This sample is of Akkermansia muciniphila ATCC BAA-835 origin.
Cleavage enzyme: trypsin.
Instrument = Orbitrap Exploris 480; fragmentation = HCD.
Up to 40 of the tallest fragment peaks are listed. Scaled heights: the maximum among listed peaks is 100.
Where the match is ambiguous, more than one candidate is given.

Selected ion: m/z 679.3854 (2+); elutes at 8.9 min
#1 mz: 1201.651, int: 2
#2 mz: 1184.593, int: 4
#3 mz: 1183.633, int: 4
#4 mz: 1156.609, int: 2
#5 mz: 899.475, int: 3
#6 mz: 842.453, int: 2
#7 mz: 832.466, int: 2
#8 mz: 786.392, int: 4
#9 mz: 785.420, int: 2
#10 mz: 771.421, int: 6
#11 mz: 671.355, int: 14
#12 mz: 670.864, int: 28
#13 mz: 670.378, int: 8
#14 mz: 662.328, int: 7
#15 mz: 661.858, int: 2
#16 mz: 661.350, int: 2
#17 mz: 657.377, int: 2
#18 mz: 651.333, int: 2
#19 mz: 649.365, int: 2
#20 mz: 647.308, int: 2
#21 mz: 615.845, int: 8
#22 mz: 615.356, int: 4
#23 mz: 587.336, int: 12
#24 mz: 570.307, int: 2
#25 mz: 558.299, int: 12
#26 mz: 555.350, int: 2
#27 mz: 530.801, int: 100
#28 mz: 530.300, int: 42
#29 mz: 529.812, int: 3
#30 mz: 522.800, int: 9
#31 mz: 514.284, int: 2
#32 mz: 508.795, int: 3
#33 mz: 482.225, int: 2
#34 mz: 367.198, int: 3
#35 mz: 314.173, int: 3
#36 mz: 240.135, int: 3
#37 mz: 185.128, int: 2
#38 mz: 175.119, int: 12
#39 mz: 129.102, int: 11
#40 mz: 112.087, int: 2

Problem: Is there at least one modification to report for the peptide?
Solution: None.

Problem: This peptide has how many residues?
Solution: Peptide length = 11 residues.

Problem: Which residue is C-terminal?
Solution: The residue is arginine (R).

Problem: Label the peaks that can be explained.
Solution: 175.12 (y1); 587.34 (y4); 522.80 (y8 2+); 185.13 (b2); 314.17 (b3); 555.35 (b5); 771.42 (b7); 899.48 (b8); 514.28 (b9 2+); 1183.63 (b10); 570.31 (y4-NH3); 786.39 (y6-NH3); 1156.61 (y9-NH3); 670.38 (precursor-H2O 2+); 670.86 (precursor-NH3 2+); 112.09 (Imm-R-NH3)

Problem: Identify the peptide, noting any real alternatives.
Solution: LAEKLTDQQRR
Assignment confidence: firm

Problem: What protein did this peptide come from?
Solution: Thioredoxin domain-containing protein (Amuc_1484, B2UL33), residues 154 to 164.

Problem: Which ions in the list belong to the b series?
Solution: b2, b3, b5, b7, b8, b9 and b10.